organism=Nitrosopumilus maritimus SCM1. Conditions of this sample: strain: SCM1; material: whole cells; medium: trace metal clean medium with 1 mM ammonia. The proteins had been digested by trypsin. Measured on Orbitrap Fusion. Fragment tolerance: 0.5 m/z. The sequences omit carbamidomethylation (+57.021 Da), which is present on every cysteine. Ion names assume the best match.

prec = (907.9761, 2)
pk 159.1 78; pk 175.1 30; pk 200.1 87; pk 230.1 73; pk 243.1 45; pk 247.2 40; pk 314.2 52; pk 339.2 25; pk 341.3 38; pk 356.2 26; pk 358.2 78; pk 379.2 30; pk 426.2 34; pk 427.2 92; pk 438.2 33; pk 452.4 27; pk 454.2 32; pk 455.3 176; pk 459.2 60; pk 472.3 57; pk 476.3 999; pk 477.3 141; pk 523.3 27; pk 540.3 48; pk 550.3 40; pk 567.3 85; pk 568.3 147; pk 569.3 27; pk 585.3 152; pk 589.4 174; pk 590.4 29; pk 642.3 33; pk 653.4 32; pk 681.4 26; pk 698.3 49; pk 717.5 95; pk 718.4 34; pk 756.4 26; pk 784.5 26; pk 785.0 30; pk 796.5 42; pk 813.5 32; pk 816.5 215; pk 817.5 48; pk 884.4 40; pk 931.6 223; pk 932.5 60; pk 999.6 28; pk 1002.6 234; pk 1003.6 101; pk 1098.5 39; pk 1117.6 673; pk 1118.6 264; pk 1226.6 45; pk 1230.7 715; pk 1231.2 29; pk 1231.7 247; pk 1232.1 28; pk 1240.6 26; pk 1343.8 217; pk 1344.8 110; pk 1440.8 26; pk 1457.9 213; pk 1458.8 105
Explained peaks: y1 +R at 175.1; y3 +GF at 379.2; y4 +P at 476.3; y5 +I at 589.4; y6 +Q at 717.5; y7 +V at 816.5; y8 +D at 931.6; y9 +A at 1002.6; y10 +D at 1117.6; y11 +L at 1230.7; y12 +L at 1343.8; y13 +N at 1457.9; b2 +SA at 159.1; b3 +A at 230.1; b4 +Q at 358.2; b5 +N at 472.3; b6 +L at 585.3; b7 +L at 698.3; b8 +D at 813.5; b9 +A at 884.4; b10 +D at 999.6; b11 +V at 1098.5; b12 +Q at 1226.6; y4-NH3 at 459.2; y13-NH3 at 1440.8; b4-NH3 at 341.3; b5-H2O at 454.2; b5-NH3 at 455.3; b6-H2O at 567.3; b6-NH3 at 568.3; b7-NH3 at 681.4; b8-NH3 at 796.5; y4+i at 477.3; b6-NH3+i at 569.3; y5+i at 590.4; y6+i at 718.4; y7+i at 817.5; y8+i at 932.5; y9+i at 1003.6; y10+i at 1118.6; y12+i at 1344.8; y13+i at 1458.8
Best match: SAAQNLLDADVQIPGFR (very strong)
Precursor error: +3.0 ppm
Matched intensity: 85%
Bonds covered: 14 of 16
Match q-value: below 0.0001